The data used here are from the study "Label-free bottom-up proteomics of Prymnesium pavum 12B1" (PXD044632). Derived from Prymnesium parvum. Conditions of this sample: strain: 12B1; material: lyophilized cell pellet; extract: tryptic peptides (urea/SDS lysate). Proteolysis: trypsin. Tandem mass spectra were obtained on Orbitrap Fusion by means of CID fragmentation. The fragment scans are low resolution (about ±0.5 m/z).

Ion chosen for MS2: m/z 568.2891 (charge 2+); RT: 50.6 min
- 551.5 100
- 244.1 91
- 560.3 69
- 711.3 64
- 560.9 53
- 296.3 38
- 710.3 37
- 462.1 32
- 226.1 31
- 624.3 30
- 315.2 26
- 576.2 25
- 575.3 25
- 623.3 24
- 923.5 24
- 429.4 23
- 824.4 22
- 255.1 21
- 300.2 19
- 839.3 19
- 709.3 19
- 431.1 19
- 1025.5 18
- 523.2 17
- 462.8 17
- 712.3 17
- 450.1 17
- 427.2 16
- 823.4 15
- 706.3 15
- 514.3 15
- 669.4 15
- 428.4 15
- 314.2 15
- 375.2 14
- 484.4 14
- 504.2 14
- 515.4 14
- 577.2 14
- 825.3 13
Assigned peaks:
450.1: y3 +C(+57.02)DR
709.3: y6 +STA
314.2: b3 +LTV
427.2: b4 +L
514.3: b5 +S
504.2: y4-NH3
296.3: b3-H2O
Match: LTVLSTAC(+57.02)DR - 90%
Modifications: carbamidomethylation on C8
Molecular formula: C46H82N14O17S
Theoretical neutral mass: 1134.5703 Da
Precursor error: -5.9 ppm
Share of listed intensity explained: 12%
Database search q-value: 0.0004
Protein match: Heat shock protein 70 (AB1Y20_014530, A0AB34IAS9)
Precursor neutral mass: 1134.564 Da